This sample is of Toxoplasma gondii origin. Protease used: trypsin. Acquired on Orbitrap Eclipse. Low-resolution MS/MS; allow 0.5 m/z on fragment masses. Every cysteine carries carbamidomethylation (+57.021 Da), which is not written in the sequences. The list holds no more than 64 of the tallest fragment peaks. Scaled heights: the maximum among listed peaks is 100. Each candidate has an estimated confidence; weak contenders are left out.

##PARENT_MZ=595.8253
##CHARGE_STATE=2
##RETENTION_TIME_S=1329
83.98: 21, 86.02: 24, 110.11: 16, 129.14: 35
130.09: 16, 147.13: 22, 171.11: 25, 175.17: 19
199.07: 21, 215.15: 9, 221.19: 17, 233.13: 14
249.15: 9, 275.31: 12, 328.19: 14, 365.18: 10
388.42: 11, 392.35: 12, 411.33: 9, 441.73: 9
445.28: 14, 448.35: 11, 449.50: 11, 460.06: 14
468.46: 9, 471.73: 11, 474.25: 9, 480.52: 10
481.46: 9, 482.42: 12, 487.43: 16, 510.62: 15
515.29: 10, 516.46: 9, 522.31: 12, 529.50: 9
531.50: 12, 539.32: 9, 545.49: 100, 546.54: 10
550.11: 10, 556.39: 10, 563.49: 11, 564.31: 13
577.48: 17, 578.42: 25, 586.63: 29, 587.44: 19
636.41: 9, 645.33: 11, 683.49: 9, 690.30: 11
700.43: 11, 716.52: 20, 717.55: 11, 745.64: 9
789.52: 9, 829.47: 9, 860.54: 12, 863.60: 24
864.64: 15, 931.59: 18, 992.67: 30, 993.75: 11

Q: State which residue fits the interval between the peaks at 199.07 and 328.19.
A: The match is glutamate (E): gap 129.12, residue mass 129.04.

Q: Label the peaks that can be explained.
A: 86.02 is immonium L/I, 129.14 is y(1)-H2O, 147.13 is y(1), 171.11 is a(2), 199.07 is b(2), 275.31 is y(2), 328.19 is b(3), 388.42 is y(3), 516.46 is y(4), 545.49 is y(9)++, 645.33 is y(5), 716.52 is y(6), 717.55 is y(6) iso1, 863.60 is y(7), 864.64 is y(7) iso1, 992.67 is y(8), 993.75 is y(8) iso1

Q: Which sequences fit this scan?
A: TPEFAEQIKK (99%)

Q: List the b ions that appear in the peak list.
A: b2 and b3.